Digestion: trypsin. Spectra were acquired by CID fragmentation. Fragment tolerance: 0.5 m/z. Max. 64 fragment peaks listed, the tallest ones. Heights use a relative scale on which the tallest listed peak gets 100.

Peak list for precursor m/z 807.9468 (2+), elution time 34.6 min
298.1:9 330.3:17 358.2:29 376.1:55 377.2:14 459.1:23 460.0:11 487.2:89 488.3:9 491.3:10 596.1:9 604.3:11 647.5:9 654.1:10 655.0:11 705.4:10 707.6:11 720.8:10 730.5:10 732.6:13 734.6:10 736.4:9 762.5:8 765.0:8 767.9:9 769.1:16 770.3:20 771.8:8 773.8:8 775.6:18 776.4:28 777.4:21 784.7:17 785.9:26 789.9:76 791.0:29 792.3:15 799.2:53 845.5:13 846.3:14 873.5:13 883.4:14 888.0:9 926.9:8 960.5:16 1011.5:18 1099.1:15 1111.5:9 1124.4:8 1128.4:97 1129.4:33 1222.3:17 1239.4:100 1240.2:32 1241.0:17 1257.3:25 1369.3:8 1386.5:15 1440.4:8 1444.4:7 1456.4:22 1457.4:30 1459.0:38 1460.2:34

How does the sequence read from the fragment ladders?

The neutral mass calculated from the precursor m/z 807.9468 and charge 2+ is 1613.879 Da.

y ions in order from the C-terminus, measured from water plus a proton (19.018):
y1 376.1: +357.1 = K(+229.16)
y2 491.3: +115.2 = D
y3 604.3: +113.0 = L/I
y5 846.3: +242.0 = a gap consistent with E + L/I, or N + Q
y6 960.5: +114.2 = N
y8 1128.4: +167.9 = a gap consistent with A + P
y9 1257.3: +128.9 = E
Gap between the last y ion and the whole peptide (MH+): 357.6 = Q with the terminal +229.16

b ladder, read from the N-terminal end, beginning with a proton (1.007):
b2 487.2: +486.2 = a gap consistent with A + W, or C(+57.02) + P, or E + Q, or R + T, after taking off the terminal +229.16
b4 655.0: +167.8 = a gap consistent with A + P
b5 769.1: +114.1 = N
b6 883.4: +114.3 = N
b8 1124.4: +241.0 = a gap consistent with L/I + Q
b9 1239.4: +115.0 = D
Last b ion to whole peptide (MH+, less water): 357.5 = K(+229.16)

b 883.4 plus y 604.3 differs from the neutral mass plus two protons by 128.2 = Q

Putting the steps together: [TMT6plex]-QE{167.8}NNQLDK[TMT6plex]. This is not a full sequence. Any L could be I.

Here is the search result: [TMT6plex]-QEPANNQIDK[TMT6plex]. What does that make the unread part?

The gap of 167.8 is PA, calculated 168.090.
The whole peptide comes to 1613.878 Da, against 1613.879 measured.

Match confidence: almost certain
Peak assignments: 1239.4 -> b9, 1128.4 -> y8, 487.2 -> b2, 376.1 -> y1, 799.2 -> p-H2O^2, 1129.4 -> y8 M+1, 1240.2 -> b9 M+1, 358.2 -> b1 or y1-H2O, 1257.3 -> y9, 459.1 -> a2, 1222.3 -> b9-NH3, 330.3 -> a1, 769.1 -> b5, 960.5 -> y6, 377.2 -> y1 M+1, 883.4 -> b6, 846.3 -> y5, 604.3 -> y3, 655.0 -> b4, 491.3 -> y2, 488.3 -> b2 M+1, 1111.5 -> y8-NH3, 1124.4 -> b8